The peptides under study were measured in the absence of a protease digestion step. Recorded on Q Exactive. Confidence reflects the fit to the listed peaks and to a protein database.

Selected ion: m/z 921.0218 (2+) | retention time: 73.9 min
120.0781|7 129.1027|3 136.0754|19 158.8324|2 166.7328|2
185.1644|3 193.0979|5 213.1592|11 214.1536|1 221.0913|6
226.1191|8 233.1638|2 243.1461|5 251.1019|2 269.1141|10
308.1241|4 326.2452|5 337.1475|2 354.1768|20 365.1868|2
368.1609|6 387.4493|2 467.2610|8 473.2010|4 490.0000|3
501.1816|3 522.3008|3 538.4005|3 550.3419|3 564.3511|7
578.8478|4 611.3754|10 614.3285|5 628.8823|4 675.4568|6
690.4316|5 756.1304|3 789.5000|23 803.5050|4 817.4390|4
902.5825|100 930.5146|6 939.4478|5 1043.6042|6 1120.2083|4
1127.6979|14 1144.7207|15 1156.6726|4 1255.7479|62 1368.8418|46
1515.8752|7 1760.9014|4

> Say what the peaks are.
  120.0781 imm. F
  136.0754 imm. Y
  185.1644 a2
  193.0979 GY-CO internal
  213.1592 b2
  221.0913 GY internal
  226.1191 PQ internal
  251.1019 y2-H2O
  269.1141 y2
  308.1241 y3-H2O
  326.2452 b3
  354.1768 PQQ internal
  368.1609 FGY internal
  467.2610 LPQQ internal
  473.2010 y4
  538.4005 b5
  564.3511 b10 2+
  614.3285 PQQLF internal
  675.4568 b6
  789.5000 b7
  902.5825 b8
  939.4478 y8
  1127.6979 b10
  1255.7479 b11
  1368.8418 b12

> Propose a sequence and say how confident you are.
VLLLVHNLPQQLFGYS, 0.99

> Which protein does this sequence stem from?
Cell adhesion molecule CEACAM1 (CEACAM1, P13688), residues 51 to 66.